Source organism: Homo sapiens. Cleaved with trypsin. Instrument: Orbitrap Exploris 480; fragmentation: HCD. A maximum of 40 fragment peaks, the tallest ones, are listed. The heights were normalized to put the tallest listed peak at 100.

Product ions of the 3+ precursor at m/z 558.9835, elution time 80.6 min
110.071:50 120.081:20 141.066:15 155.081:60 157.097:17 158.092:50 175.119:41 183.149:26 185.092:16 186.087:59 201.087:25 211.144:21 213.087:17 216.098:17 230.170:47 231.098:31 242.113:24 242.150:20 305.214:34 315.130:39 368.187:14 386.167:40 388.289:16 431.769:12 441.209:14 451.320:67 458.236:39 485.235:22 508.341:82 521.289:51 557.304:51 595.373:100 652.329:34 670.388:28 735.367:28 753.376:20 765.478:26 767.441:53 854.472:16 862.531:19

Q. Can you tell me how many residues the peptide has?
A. Length: 14 residues.

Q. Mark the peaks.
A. 158.092 a2 | 186.087 b2 | 242.113 internal-SPG | 305.214 tag ion | 315.130 b3 | 386.167 b4 | 431.769 y6 2+ | 451.320 y1 | 485.235 b5 | 508.341 y2 | 595.373 y3 | 765.478 y5 | 862.531 y6

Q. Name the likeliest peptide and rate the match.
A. NAEAVLQSPGLSGK(+304.21) [0.99]

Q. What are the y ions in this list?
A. y1, y2, y3, y5 and y6.

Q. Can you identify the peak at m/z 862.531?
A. The peak at m/z 862.531 is the ion y6, which here means the last 6 residues (PGLSGK), charge 1+.

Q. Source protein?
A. Protein flightless-1 homolog (FLII, Q13045), residues 849 to 862.